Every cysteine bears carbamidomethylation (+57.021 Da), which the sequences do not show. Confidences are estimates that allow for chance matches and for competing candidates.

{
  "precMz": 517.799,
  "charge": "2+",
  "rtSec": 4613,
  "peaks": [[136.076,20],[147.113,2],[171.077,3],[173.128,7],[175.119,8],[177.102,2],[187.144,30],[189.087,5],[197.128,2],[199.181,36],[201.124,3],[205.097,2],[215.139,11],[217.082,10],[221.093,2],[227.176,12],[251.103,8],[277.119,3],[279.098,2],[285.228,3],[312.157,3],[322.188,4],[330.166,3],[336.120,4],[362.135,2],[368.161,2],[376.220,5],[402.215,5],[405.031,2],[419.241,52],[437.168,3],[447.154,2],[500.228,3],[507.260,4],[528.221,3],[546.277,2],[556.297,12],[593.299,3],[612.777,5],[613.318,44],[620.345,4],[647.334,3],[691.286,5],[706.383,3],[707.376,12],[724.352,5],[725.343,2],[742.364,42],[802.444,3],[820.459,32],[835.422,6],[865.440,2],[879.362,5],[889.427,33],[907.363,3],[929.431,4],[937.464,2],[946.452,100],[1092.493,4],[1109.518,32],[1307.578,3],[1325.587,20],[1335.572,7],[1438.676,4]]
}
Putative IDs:
* TILSLMTQK (confidence 99%)
Formula: C45H83N11O14S | Intensity explained: 16% | Bond coverage: 6 of 8 | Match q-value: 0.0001 | Neutral mass: 1033.583 Da
Peak identities: 820.46 is y7 | 187.14 is a2 | 707.38 is y6 | 215.14 is b2 | 376.22 is y3 | 620.35 is y5 | 507.26 is y4 | 802.44 is y7-H2O | 147.11 is y1 | 197.13 is b2-H2O
Likely interfering peptide: ILTDYGFEGHPFR (3+, m/z 517.92): 175.12 is y1 | 227.18 is b2 | 322.19 is y2 | 419.24 is y3 | 556.30 is y4 | 613.32 is y5 | 742.36 is y6 | 889.43 is y7 | 946.45 is y8 | 1109.52 is y9 | 1325.59 is y11 | 1438.68 is y12

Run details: The proteins were cleaved with trypsin. Instrument of acquisition: Orbitrap Fusion Lumos.